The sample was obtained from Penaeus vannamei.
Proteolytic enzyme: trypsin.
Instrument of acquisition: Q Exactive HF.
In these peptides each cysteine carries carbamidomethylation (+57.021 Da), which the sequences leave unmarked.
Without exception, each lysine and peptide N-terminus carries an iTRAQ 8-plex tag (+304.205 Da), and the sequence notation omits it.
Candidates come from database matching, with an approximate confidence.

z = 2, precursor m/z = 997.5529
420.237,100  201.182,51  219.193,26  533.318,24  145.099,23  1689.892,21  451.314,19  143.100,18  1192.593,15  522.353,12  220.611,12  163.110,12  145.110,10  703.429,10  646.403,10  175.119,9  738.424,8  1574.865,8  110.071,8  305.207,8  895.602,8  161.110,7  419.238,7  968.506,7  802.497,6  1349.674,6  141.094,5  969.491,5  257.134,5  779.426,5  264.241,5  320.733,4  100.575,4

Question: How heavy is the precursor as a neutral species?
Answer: Applying (m/z − 1.00728) × 2 yields 1993.091 Da.

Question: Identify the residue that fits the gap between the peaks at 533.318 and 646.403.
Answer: The observed gap, 113.085, agrees with the residue mass of leucine or isoleucine (L/I), 113.084.

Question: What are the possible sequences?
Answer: N(deam)LIGVSHTESEAK (confidence 99%)

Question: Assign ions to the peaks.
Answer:
* 110.07 = immonium H
* 420.24 = b1
* 451.31 = y1
* 522.35 = y2
* 533.32 = b2
* 646.40 = b3
* 703.43 = b4
* 738.42 = y4
* 779.43 = y12-NH3(2+)
* 802.50 = b5
* 968.51 = y6
* 1192.59 = y8
* 1574.87 = y12